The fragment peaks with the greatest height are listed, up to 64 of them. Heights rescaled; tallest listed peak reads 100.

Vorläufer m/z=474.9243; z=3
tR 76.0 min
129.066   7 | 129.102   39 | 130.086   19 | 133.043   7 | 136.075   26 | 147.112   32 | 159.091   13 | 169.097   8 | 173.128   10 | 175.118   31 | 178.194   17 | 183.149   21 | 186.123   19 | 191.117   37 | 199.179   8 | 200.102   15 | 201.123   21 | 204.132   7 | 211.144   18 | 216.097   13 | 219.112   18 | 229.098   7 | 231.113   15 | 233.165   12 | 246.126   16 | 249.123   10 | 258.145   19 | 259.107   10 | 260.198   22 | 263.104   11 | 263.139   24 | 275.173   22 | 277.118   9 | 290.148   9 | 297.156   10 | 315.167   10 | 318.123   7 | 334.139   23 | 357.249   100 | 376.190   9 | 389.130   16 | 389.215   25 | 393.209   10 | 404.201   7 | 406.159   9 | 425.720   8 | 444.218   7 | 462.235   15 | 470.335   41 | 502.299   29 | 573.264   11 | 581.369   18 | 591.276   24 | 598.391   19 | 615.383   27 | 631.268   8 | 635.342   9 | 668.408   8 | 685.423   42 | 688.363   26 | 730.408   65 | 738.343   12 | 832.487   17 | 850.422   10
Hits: {"GKEFEFSQLPLK": 0.99}
Theoretical neutral mass: 1421.7555 Da; Precursor error: -3.1 ppm; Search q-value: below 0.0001; Source protein: Signal recognition particle receptor subunit beta (SRPRB, Q9Y5M8); Organism: Homo sapiens
Marked peaks: 129.102 [y1-18], 130.086 [y1-17], 147.112 [y1], 169.097 [b2-17], 186.123 [b2], 260.198 [y2], 297.156 [b3-18], 315.167 [b3], 357.249 [y3], 406.159 [int. EFE], 444.218 [b4-18], 462.235 [b4], 470.335 [y4], 573.264 [b5-18], 581.369 [y5-17], 591.276 [b5], 598.391 [y5], 685.423 [y6], 738.343 [b6], 832.487 [y7]

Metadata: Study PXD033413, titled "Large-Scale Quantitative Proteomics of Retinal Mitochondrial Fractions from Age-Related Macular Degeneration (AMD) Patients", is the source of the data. The sample derives from Homo sapiens. enzyme=trypsin. Acquired on Orbitrap Fusion Lumos.